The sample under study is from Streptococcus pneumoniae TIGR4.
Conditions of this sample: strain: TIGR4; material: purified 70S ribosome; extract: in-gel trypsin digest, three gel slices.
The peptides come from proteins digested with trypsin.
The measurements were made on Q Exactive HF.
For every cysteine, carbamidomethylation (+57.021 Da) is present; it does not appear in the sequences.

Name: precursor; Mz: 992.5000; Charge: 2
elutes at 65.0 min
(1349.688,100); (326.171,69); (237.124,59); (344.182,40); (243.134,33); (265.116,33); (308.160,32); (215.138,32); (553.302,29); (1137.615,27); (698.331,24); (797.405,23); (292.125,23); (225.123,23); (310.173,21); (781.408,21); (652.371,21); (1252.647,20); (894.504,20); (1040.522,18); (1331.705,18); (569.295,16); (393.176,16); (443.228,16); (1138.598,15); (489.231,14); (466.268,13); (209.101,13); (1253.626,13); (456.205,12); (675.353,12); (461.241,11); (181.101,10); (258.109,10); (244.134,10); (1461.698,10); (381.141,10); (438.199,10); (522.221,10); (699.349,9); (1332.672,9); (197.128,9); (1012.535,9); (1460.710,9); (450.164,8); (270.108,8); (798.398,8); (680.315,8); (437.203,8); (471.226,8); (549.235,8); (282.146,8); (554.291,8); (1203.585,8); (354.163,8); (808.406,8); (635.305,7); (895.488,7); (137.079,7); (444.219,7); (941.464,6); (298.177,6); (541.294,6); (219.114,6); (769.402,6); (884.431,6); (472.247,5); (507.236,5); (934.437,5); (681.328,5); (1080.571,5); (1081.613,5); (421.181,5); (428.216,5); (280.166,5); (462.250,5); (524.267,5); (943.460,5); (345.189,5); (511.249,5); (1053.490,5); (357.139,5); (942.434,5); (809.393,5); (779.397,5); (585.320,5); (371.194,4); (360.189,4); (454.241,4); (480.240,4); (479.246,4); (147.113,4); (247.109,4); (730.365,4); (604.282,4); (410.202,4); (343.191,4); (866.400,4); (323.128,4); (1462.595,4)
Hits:
- ELTYQPN(deam)GSVIEVSGVYK	probable, 90%
Mods: deamidation on N7
Monoisotopic mass: 1982.9837 Da
Precursor mass error: +0.9 ppm
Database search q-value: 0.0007
Observed mass: 1982.985 Da
Order not fixed by the main ion series: E1-L2, G8-V10, G15-V16
Ions assigned:
y1: 147.113
a2: 215.138
b2-H2O: 225.123
int TY-CO: 237.124
b2: 243.134
int TY-H2O: 247.109
int TY: 265.116
int PN(deam)G: 270.108
y2: 310.173
b3-H2O: 326.171
b3: 344.182
int PN(deam)GS: 357.139
int TYQ: 393.176
y4: 466.268
b4-H2O: 489.231
b4: 507.236
y5: 553.302
int PN(deam)GSVI: 569.295
b5: 635.305
y6: 652.371
y13++: 675.353
y14-H2O++: 730.365
y7: 781.408
y8: 894.504
y11: 1137.615
b11: 1203.585
y12: 1252.647
y13-H2O: 1331.705
y13-NH3: 1332.672
y13: 1349.688
y14-NH3: 1460.710